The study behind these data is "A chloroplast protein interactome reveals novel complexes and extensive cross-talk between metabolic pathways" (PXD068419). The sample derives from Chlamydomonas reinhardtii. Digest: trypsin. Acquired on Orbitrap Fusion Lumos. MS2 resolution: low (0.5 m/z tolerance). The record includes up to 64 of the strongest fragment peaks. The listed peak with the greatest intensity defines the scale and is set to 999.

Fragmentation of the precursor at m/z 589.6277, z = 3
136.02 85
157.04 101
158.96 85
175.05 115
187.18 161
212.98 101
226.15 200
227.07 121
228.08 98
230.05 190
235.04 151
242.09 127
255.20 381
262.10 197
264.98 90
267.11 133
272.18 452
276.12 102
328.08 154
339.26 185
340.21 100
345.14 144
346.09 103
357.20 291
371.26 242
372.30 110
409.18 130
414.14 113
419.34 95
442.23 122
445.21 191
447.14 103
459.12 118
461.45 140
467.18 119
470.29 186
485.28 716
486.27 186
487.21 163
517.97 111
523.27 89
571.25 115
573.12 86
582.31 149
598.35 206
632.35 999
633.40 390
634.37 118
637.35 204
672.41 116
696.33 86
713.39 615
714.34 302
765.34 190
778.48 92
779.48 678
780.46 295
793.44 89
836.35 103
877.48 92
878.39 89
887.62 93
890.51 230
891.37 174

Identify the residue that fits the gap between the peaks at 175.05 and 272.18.
The spacing of 97.13 matches proline (P), whose residue mass is 97.05.

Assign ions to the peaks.
y1 +R (175.05) | y2 +P (272.18) | y3 +V (371.26) | y4 +N (485.28) | y5 +F (632.35) | y6 +F (779.48) | b3 +MPQ (357.20) | b4 +L (470.29) | b5 +Q (598.35) | b6 +D (713.39) | y2-NH3 (255.20) | b6-NH3 (696.33) | y4 13C (486.27) | y5 13C (633.40) | b6 13C (714.34) | y6 13C (780.46)

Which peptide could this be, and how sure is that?
MPQLQDFQFFNVPR
Certainty: 99%

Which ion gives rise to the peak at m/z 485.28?
m/z: 485.28 | Ion: y4 | Description: the last 4 residues (NVPR), charge 1+

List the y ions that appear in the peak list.
y1, y2, y3, y4, y5 and y6.

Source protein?
Chromatin-remodelling complex ATPase ISWI2 (CHLRE_12g508150v5, Q4JLR9), residues 768 to 781.